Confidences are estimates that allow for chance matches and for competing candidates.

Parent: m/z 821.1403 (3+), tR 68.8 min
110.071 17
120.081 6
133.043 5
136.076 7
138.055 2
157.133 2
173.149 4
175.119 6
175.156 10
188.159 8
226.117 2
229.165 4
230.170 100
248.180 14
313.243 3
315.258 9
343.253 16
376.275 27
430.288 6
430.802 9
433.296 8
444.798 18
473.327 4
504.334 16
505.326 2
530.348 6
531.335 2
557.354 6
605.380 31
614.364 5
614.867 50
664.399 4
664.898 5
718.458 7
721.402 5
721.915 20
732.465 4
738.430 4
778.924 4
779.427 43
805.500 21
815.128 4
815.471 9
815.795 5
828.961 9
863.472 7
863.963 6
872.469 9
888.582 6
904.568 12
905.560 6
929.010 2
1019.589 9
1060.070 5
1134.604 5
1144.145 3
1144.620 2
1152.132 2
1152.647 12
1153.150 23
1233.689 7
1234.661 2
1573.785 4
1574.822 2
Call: (tmt)-LSTK(tmt)PQDVDDVSITQK(tmt)
How sure: 0.99
Mods: a TMT 6/10/11-plex tag on the N-terminus, a TMT 6/10/11-plex tag on K4 and a TMT 6/10/11-plex tag on K16; Explained intensity: 70%; Bond coverage: 14 of 15; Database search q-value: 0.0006; Specificity: one end was not made by the enzyme; Order taken from the database: P5-Q6
Matched peaks:
110.071 17 ?
120.081 6 ?
133.043 5 ?
136.076 7 ?
138.055 2 ?
157.133 2 ?
173.149 4 ?
175.119 6 ?
175.156 10 ?
188.159 8 ?
226.117 2 PQ internal
229.165 4 ?
230.170 100 whole tag
248.180 14 ?
313.243 3 ?
315.258 9 a1
343.253 16 b1
376.275 27 y1
430.288 6 b2
430.802 9 ?
433.296 8 ?
444.798 18 b4^2
473.327 4 ?
504.334 16 y2
505.326 2 ?
530.348 6 ?
531.335 2 b3
557.354 6 b6^2
605.380 31 y3
614.364 5 ?
614.867 50 b7^2
664.399 4 b8^2
664.898 5 b8^2 M+1
718.458 7 y4
721.402 5 ?
721.915 20 b9^2
732.465 4 ?
738.430 4 ?
778.924 4 ?
779.427 43 b10^2
805.500 21 y5
815.128 4 prec-H2O^3
815.471 9 prec-NH3^3
815.795 5 ?
828.961 9 b11^2
863.472 7 b12-H2O^2
863.963 6 b12-NH3^2
872.469 9 b12^2
888.582 6 b4
904.568 12 y6
905.560 6 ?
929.010 2 b13^2
1019.589 9 y7
1060.070 5 y15^2
1134.604 5 y8
1144.145 3 ?
1144.620 2 ?
1152.132 2 ?
1152.647 12 ?
1153.150 23 ?
1233.689 7 y9
1234.661 2 ?
1573.785 4 ?
1574.822 2 ?

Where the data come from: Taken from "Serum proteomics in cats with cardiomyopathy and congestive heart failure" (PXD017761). The biological source of the sample is Felis catus. The sample: material: serum. The digestion used trypsin. MS/MS acquired on Q Exactive.